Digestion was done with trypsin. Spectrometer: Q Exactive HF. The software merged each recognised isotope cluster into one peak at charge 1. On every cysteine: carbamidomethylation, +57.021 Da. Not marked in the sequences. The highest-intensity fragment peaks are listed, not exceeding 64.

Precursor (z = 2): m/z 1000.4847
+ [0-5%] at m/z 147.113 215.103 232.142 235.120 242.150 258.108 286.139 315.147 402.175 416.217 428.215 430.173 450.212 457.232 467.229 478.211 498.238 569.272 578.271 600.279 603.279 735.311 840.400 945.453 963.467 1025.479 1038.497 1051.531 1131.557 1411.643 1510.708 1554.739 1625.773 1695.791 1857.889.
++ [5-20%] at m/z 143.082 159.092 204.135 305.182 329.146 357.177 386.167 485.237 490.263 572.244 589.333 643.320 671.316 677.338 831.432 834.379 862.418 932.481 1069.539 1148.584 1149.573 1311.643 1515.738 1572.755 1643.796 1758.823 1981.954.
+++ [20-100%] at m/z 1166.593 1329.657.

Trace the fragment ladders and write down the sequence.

The 2+ precursor at m/z 1000.4847 corresponds to a neutral mass of 1998.955 Da.

The y series goes from the C-terminus, and its starting value is water plus a proton (19.018):
y1 147.113: +128.095 = K
y2 204.135: +57.022 = G
y3 305.182: +101.047 = T
y5 490.263: +185.081 = a mass that would fit A + N, or G + Q
y6 589.333: +99.070 = V
y8 831.432: +242.099 = a mass that would fit N + Q
y9 932.481: +101.049 = T
y10 1069.539: +137.058 = H
y11 1166.593: +97.054 = P
y12 1329.657: +163.064 = Y
y13 1515.738: +186.081 = W
y14 1572.755: +57.017 = G
y15 1643.796: +71.041 = A
y16 1758.823: +115.027 = D
y17 1857.889: +99.066 = V
Gap between the last y ion and the whole peptide (MH+): 142.07 = possibly A + A

Starting from a proton (1.007), the b series reads from the N-terminus:
b2 143.082: +142.075 = possibly A + A
b3 242.150: +99.068 = V
b4 357.177: +115.027 = D
b5 428.215: +71.038 = A
b6 485.237: +57.022 = G
b7 671.316: +186.079 = W
b8 834.379: +163.063 = Y
b ion 1411.643: +577.264 = an unread stretch
b ion 1510.708: +99.065 = V
b ion 1695.791: +185.083 = a mass that would fit A + N, or G + Q
What is left from the last b ion to MH+ less water: 286.16 = an unread stretch

Putting the steps together: {142.075}VDAGWYPHT{242.099}V{185.083}TGK. This is not a full sequence.

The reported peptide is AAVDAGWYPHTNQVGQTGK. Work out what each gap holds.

Gap 142.075 -> AA (142.074)
Gap 242.099 -> NQ (242.102)
Gap 185.083 -> GQ (185.080)
Total: 1998.955 Da calculated, 1998.955 Da from the precursor.

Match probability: 99%
Peak identities:
143.082: b_2
147.113: y_1
159.092: imm(W)
204.135: y_2
215.103: VD internal
235.120: PH internal
242.150: b_3
286.139: AVD internal
305.182: y_3
315.147: AGW internal
357.177: b_4
416.217: y_4-NH3
428.215: b_5
430.173: DAGW internal
450.212: PHTN internal
467.229: b_6-H2O
478.211: AGWY internal
485.237: b_6
490.263: y_5
578.271: PHTNQ internal
589.333: y_6
643.320: a_7
671.316: b_7
677.338: PHTNQV internal
831.432: y_8
834.379: b_8
932.481: y_9
1051.531: y_10-H2O
1069.539: y_10
1148.584: y_11-H2O
1149.573: y_11-NH3
1166.593: y_11
1311.643: y_12-H2O
1329.657: y_12
1411.643: b_13
1510.708: b_14
1515.738: y_13
1554.739: y_14-H2O
1572.755: y_14
1625.773: y_15-H2O
1643.796: y_15
1695.791: b_16
1758.823: y_16
1857.889: y_17